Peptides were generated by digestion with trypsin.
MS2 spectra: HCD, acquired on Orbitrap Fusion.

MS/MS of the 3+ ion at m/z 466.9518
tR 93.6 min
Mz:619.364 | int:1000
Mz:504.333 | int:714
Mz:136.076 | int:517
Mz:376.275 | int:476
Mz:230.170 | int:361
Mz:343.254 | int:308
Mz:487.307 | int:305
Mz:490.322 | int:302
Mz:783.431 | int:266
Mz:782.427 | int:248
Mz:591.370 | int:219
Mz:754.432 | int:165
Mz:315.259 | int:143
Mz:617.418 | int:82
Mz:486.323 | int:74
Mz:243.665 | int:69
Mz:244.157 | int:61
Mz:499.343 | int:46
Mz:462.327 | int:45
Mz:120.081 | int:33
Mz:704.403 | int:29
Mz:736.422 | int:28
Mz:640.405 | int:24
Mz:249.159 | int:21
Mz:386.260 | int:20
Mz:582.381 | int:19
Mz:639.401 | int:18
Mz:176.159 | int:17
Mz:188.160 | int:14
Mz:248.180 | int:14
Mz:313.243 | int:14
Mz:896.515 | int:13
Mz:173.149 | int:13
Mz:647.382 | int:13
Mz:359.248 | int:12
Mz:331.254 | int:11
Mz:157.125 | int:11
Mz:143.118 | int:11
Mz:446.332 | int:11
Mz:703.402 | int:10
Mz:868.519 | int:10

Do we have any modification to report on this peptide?
Yes, as follows: a TMT 6/10/11-plex tag on the N-terminus and a TMT 6/10/11-plex tag on K7.

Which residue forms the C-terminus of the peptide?
Lysine, i.e. K.

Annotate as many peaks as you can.
- b(3), 619.364
- y(2), 504.333
- imm Y, 136.076
- y(1), 376.275
- intact tag, 230.170
- b(1), 343.254
- y(2)-NH3, 487.307
- b(2), 490.322
- b(4), 782.427
- a(3), 591.370
- a(4), 754.432
- a(1), 315.259
- y(3), 617.418
- y(2)-H2O, 486.323
- y(2)-NH3^2, 244.157
- a(2), 462.327
- imm F, 120.081
- y(1)-NH3, 359.248

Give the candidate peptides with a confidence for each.
* [TMT6plex]-IFEYIQK[TMT6plex] (confidence 99%)